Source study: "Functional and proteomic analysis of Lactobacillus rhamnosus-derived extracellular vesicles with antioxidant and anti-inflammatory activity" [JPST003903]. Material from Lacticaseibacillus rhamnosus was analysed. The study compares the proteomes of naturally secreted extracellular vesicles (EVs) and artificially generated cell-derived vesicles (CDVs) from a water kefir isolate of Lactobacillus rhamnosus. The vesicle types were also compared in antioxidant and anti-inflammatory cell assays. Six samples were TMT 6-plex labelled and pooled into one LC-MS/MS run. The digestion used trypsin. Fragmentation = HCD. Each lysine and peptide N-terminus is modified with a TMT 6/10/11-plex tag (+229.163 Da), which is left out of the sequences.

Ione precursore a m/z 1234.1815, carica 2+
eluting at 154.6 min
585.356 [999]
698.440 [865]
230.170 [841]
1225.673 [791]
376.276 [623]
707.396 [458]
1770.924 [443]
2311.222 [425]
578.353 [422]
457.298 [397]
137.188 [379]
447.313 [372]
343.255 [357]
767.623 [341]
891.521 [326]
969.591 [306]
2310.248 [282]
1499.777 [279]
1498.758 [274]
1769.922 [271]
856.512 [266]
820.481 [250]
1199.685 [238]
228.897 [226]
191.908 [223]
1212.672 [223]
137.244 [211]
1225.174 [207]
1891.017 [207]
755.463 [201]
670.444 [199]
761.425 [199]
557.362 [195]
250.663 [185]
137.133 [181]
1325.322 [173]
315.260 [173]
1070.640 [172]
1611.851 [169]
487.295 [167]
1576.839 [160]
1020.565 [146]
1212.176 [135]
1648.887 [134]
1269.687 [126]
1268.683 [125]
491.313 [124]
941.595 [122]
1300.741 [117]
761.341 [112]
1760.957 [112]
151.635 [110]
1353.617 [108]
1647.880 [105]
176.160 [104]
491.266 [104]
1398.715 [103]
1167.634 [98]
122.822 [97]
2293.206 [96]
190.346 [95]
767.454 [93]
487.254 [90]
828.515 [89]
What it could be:
* LNQIGTLTETFEAIEMAK (high)
PTMs: only the fixed ones; Molecular formula: C104[13C]8H185N23[15N]2O34S; Mass error: +1.6 ppm; Explained intensity: 69%; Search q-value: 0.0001; Protein match: Enolase (eno, A0A171JAF8); Position in protein: 342-359; Measured neutral mass: 2466.348 Da
Labelled peaks:
230.170	whole tag
315.260	a(1)
343.255	b(1)
376.276	y(1)
447.313	y(2)
457.298	b(2)
557.362	a(3)
578.353	y(3)
585.356	b(3)
670.444	a(4)
698.440	b(4)
707.396	y(4)
755.463	b(5)
820.481	y(5)
828.515	a(6)
856.512	b(6)
891.521	y(6)
941.595	a(7)
969.591	b(7)
1020.565	y(7)
1070.640	b(8)
1167.634	y(8)
1199.685	b(9)
1225.174	precursor-H2O^2
1225.673	precursor-NH3^2
1268.683	y(9)
1269.687	y(9) 13C
1300.741	b(10)
1498.758	y(11)
1576.839	b(12)
1611.851	y(12)
1647.880	b(13)
1648.887	b(13) 13C
1760.957	b(14)
1769.922	y(14)
1770.924	y(14) 13C